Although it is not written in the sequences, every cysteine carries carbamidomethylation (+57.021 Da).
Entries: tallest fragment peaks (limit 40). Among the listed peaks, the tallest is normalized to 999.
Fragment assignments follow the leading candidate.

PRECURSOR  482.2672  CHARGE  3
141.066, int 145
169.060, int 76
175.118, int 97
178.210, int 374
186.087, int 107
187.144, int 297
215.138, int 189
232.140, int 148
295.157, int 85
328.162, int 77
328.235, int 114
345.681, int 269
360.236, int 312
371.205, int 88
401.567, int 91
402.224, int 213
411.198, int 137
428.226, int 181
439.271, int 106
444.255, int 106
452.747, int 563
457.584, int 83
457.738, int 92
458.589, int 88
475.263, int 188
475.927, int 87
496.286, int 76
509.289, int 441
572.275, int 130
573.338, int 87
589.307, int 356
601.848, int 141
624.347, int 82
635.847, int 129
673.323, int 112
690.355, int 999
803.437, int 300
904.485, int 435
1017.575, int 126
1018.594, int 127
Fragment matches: 175.118 (y1), 232.140 (y2), 360.236 (y3), 475.263 (y4), 589.307 (y5), 295.157 (y5²⁺), 690.355 (y6), 345.681 (y6²⁺), 803.437 (y7), 402.224 (y7²⁺), 904.485 (y8), 452.747 (y8²⁺), 1017.575 (y9), 509.289 (y9²⁺), 458.589 (y11³⁺), 186.087 (b2), 428.226 (b3), 635.847 (b11²⁺), 572.275 (y5-NH3), 673.323 (y6-NH3), 169.060 (b2-NH3), 411.198 (b3-NH3), 624.347 (b5-H2O), 187.144 (internal-IT-CO), 215.138 (internal-IT)
Putative IDs:
1) ANK(gg)ITITNDKGR: 0.99
Mass error: +0.3 ppm; Backbone bonds with an ion: 11 of 11; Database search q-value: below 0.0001; Measured neutral mass: 1443.780 Da

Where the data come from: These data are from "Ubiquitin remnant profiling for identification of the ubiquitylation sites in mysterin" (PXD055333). Taxon: Homo sapiens. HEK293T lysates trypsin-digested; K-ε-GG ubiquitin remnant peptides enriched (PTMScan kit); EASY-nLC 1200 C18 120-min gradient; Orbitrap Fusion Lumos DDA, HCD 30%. Recorded for this sample: strain: HEK293T; material: cells; genotype: mysterin ATPase mutant (K2426A/K2775A) overexpression; extract: K-ε-GG ubiquitin remnant peptide enrichment. The protein sample was treated with trypsin for digestion. Fragmentation was carried out by HCD, with Orbitrap Fusion Lumos as the instrument.